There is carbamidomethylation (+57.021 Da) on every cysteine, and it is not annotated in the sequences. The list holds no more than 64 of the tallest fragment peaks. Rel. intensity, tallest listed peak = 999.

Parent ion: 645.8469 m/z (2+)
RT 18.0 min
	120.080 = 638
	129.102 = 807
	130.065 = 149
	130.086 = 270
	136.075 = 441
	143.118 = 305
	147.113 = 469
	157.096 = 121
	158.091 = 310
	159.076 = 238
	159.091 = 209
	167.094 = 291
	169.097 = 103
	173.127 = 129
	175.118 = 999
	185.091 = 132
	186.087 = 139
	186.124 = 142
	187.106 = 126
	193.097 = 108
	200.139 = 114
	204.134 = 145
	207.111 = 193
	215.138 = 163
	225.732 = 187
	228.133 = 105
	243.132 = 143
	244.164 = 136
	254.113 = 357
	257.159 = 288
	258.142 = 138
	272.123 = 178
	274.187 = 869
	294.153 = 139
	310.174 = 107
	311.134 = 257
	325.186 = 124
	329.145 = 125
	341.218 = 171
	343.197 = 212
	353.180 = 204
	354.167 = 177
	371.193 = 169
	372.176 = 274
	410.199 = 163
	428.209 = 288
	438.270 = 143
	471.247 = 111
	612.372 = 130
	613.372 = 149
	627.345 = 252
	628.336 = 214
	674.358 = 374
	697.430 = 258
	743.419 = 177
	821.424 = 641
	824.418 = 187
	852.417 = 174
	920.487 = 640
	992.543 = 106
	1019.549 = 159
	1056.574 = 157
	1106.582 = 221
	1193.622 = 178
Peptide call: PSSVVFGNAAVSR - 0.99
Precursor error: +5.0 ppm
Share of listed intensity explained: 36%
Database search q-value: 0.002
Identified fragments:
175.118: y1
821.424: y8
920.487: y9
120.080: imm F
674.358: b7
254.113: b3-H2O
158.091: y1-NH3
1106.582: y11
343.197: a4
353.180: b4-H2O
1193.622: y12
272.123: b3
371.193: b4
1019.549: y10
258.142: int(AVS)
185.091: b2
157.096: a2

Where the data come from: The sample derives from Arabidopsis thaliana. Conditions of this sample: material: anthers; time: flower stage 12-15; extract: immunoprecipitate. Proteins were proteolysed with trypsin. Fragmentation: HCD; instrument: LTQ.